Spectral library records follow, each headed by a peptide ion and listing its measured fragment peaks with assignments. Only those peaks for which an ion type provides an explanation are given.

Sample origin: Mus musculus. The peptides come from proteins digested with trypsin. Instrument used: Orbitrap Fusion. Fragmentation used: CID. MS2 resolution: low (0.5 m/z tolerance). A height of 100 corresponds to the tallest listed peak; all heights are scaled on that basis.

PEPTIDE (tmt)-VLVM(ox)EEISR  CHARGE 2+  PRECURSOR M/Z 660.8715
	301.39 (25) <a1>
	329.37 (37) <b1>
	375.33 (44) <y3>
	442.46 (35) <b2>
	504.46 (61) <y4>
	513.56 (45) <a3>
	651.95 (100) <precursor-18^2>
	688.51 (22) <b4>
	817.56 (35) <b5>
	928.66 (21) <b6-18>
	946.65 (36) <b6>
	992.65 (64) <y8>
	1059.75 (18) <b7>
How sure: 99%

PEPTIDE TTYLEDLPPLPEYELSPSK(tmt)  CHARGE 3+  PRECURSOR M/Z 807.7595
	560.45 (20) <y3>
	561.49 (4) <y3 iso1>
	640.19 (14) <y9^2>
	647.55 (8) <y4>
	648.56 (2) <y4 iso1>
	760.78 (2) <y5>
	784.70 (4) <y12-18^2>
	793.78 (100) <y12^2>
	818.43 (8) <b7-18>
	819.41 (4) <b7-18 iso1>
	836.52 (24) <b7>
	837.52 (6) <b7 iso1>
	888.08 (4) <b15^2>
	931.70 (6) <b16^2>
	933.41 (2) <b8>
	1143.60 (5) <b10>
	1144.70 (5) <b10 iso1>
How sure: 99%